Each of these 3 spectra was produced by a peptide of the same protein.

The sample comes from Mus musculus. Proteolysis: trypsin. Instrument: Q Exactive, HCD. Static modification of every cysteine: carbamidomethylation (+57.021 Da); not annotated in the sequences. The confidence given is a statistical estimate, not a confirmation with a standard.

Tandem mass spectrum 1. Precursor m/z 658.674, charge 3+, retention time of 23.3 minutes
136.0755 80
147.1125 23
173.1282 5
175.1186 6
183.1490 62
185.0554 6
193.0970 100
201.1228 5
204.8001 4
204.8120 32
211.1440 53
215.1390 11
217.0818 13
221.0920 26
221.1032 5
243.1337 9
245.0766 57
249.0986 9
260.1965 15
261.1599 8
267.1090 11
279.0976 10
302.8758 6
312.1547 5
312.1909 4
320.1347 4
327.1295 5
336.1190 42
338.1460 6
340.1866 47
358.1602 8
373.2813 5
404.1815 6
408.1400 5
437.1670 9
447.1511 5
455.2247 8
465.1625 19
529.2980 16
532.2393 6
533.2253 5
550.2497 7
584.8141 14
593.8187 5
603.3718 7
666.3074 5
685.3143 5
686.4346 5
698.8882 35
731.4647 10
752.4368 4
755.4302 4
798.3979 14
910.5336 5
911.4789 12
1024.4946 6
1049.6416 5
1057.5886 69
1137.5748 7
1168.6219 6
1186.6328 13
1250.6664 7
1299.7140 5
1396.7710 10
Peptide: GYDEIPLEPNDKTEILK
Reliability: secure
Assignments: 136.0755 is imm Y; 147.1125 is y1; 183.1490 is internal-IP-CO; 193.0970 is a2; 211.1440 is internal-IP; 215.1390 is internal-EI-CO; 217.0818 is internal-DE-CO; 221.0920 is b2; 243.1337 is internal-EI; 245.0766 is internal-DE; 260.1965 is y2; 279.0976 is internal-YD; 327.1295 is internal-PND; 336.1190 is b3; 340.1866 is internal-EIP; 358.1602 is internal-DEI; 373.2813 is y3; 408.1400 is internal-YDE; 437.1670 is a4; 447.1511 is b4-H2O; 455.2247 is internal-PNDK; 465.1625 is b4; 529.2980 is y9 2+; 584.8141 is y10-H2O 2+; 593.8187 is y10 2+; 603.3718 is y5; 666.3074 is internal-PLEPND; 685.3143 is internal-PNDKTE; 698.8882 is y12 2+; 731.4647 is y6; 755.4302 is y13 2+; 1057.5886 is y9; 1168.6219 is y10-H2O; 1186.6328 is y10; 1299.7140 is y11; 1396.7710 is y12

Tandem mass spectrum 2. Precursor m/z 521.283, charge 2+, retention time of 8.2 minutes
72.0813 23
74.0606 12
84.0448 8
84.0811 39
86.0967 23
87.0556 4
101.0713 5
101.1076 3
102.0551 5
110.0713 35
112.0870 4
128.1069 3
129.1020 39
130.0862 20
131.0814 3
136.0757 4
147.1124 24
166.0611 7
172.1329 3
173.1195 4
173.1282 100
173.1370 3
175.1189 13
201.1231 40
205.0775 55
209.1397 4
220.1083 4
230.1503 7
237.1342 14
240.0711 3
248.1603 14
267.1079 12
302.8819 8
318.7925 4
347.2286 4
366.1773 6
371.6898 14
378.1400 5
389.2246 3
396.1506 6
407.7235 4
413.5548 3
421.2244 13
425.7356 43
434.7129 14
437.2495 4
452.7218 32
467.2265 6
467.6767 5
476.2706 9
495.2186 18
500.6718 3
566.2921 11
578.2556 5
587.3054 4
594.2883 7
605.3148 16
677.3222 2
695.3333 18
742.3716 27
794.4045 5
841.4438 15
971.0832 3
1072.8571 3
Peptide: SIVHEEVTK
Reliability: secure
Assignments: 72.0813 is imm V; 74.0606 is imm T; 84.0448 is imm E-H2O; 84.0811 is imm K-NH3; 86.0967 is imm L/I; 101.1076 is imm K; 102.0551 is imm E; 110.0713 is imm H; 129.1020 is y1-H2O; 130.0862 is y1-NH3; 147.1124 is y1; 173.1282 is a2; 201.1231 is b2; 209.1397 is internal-VH-CO; 230.1503 is y2-H2O; 237.1342 is internal-VH; 248.1603 is y2; 267.1079 is internal-HE; 347.2286 is y3; 366.1773 is internal-VHE; 371.6898 is y6 2+; 378.1400 is internal-HEE-H2O; 396.1506 is internal-HEE; 421.2244 is y7 2+; 437.2495 is b4; 476.2706 is y4; 495.2186 is internal-VHEE; 566.2921 is b5; 587.3054 is y5-H2O; 605.3148 is y5; 677.3222 is b6-H2O; 695.3333 is b6; 742.3716 is y6; 794.4045 is b7; 841.4438 is y7

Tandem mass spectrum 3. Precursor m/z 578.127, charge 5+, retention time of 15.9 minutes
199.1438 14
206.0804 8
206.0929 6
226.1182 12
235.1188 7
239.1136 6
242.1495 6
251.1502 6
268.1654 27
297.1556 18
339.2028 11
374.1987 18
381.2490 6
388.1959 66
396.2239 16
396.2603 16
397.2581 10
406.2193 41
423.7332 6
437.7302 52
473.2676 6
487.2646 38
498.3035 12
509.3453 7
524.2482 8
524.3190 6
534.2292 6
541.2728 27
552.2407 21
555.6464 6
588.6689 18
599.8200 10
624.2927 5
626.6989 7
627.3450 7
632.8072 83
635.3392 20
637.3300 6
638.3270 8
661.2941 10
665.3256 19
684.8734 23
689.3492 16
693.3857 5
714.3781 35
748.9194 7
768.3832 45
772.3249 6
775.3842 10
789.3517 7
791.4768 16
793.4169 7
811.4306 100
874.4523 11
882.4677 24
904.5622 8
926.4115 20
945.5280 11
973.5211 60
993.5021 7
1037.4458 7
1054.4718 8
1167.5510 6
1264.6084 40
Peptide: RPASEPHVVPQAVKPAVIQAPSETHIK
Reliability: secure
Assignments: 199.1438 is internal-VV; 226.1182 is internal-PQ; 235.1188 is internal-PH; 239.1136 is internal-TH; 242.1495 is internal-IQ; 251.1502 is internal-HI; 268.1654 is internal-PAV; 297.1556 is internal-PQA; 381.2490 is internal-PAVI; 388.1959 is b7 2+; 396.2239 is internal-VPQA; 396.2603 is internal-AVKP; 397.2581 is y3; 406.2193 is y7 2+; 437.7302 is b8 2+; 487.2646 is b9 2+; 498.3035 is y4; 524.2482 is b5-NH3; 524.3190 is internal-PQAVK; 541.2728 is b5; 552.2407 is internal-PSETH; 555.6464 is b16 3+; 588.6689 is b17 3+; 599.8200 is b11 2+; 627.3450 is y5; 635.3392 is b12 2+; 638.3270 is b6; 665.3256 is internal-PSETHI; 684.8734 is b13 2+; 714.3781 is y6; 748.9194 is b14 2+; 775.3842 is b7; 793.4169 is y7-H2O; 811.4306 is y7; 874.4523 is b8; 882.4677 is y8; 945.5280 is a9; 973.5211 is b9; 993.5021 is y9-NH3

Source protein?
Titin (Ttn, A2ASS6).